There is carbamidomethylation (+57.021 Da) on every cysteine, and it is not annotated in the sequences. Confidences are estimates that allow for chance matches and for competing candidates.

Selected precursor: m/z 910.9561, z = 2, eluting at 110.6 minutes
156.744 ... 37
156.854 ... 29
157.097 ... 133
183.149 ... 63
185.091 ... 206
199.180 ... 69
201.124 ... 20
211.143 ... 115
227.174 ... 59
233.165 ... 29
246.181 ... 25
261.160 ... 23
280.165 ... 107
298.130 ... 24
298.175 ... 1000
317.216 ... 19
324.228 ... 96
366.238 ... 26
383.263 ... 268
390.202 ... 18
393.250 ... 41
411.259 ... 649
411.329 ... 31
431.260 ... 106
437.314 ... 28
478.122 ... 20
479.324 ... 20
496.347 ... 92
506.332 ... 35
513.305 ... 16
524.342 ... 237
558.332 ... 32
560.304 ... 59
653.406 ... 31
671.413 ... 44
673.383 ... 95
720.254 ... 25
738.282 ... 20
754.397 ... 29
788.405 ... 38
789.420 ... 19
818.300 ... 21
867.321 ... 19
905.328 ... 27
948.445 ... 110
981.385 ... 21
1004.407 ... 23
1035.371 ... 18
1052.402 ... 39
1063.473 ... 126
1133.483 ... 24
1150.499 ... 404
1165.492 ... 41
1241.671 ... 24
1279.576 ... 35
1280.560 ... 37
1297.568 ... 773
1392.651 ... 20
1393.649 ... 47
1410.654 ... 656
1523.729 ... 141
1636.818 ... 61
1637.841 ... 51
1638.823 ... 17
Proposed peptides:
1) SPLIIFSDCDLENAVK, probability 0.99
Modifications: only the fixed ones
Precursor error: -2.7 ppm
Stretches of unproven order: S1-P2, V15-K16
Interpreted peaks: 298.18 [b3], 1297.57 [y11], 1410.65 [y12], 411.26 [b4], 1150.50 [y10], 383.26 [a4], 524.34 [b5], 185.09 [b2], 1523.73 [y13], 157.10 [a2], 1063.47 [y9], 211.14 [internal-PL], 948.45 [y8], 280.17 [b3-18], 431.26 [y4], 324.23 [internal-PLI], 673.38 [y6], 496.35 [a5], 199.18 [internal-LI-28], 183.15 [internal-PL-28], 1636.82 [y14], 227.17 [internal-LI], 560.30 [y5], 671.41 [b6], 393.25 [b4-18], 788.41 [y7], 506.33 [b5-18], 653.41 [b6-18], 233.17 [internal-IF-28], 437.31 [internal-PLII], 246.18 [y2], 1133.48 [y10-17], 261.16 [internal-IF], 1392.65 [y12-18], 478.12 [internal-SDCD], 317.22 [y3]

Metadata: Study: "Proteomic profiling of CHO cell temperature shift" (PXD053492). Sample from Cricetulus griseus. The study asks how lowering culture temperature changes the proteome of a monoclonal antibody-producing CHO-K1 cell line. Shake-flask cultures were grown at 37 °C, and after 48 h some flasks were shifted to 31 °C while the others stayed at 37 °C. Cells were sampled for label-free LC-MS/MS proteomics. Sample conditions: strain: CHO-K1 (monoclonal antibody producing); material: cells; medium: SFM-II; treatment: temperature shift to 31 °C. The proteins were cleaved with trypsin. The spectra come from Orbitrap Eclipse, and fragmentation was by HCD.